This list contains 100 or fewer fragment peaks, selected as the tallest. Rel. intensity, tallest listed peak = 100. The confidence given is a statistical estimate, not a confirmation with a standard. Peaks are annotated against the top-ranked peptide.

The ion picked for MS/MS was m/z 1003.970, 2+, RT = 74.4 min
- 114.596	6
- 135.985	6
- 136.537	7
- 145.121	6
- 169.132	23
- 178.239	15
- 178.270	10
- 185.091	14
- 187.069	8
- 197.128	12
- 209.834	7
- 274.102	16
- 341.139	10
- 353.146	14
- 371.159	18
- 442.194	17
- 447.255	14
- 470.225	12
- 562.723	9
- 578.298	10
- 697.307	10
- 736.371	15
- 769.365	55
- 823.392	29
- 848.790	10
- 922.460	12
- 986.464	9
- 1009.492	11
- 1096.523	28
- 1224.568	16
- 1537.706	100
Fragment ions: 447.255 is y4 | 578.298 is y5 +M | 736.371 is y7 +SA | 823.392 is y8 +S | 922.460 is y9 +V | 1009.492 is y10 +S | 1096.523 is y11 +S | 1224.568 is y12 +Q | 1537.706 is y15 +PSE | 769.365 is y15++ | 187.069 is b2 +DA | 274.102 is b3 +S | 371.159 is b4 +P | 470.225 is b5 +V | 353.146 is b4-H2O | 169.132 is int(PV-CO) | 185.091 is int(SP) | 197.128 is int(PV) | 442.194 is int(PSEQ)
Best match: DASPVPSEQSSVSSAMSNVK
Estimated confidence: 99%
Modifications: none; Molecular formula: C81H135N23O34S; Explained intensity: 81%; Backbone bonds with an ion: 12 of 19; Residues the ladder does not order: D1-A2, P6-E8, S14-A15, S17-K20

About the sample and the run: Sample details: organism: Saccharomyces cerevisiae. Protein cleavage by trypsin. Ion dissociation was performed by HCD.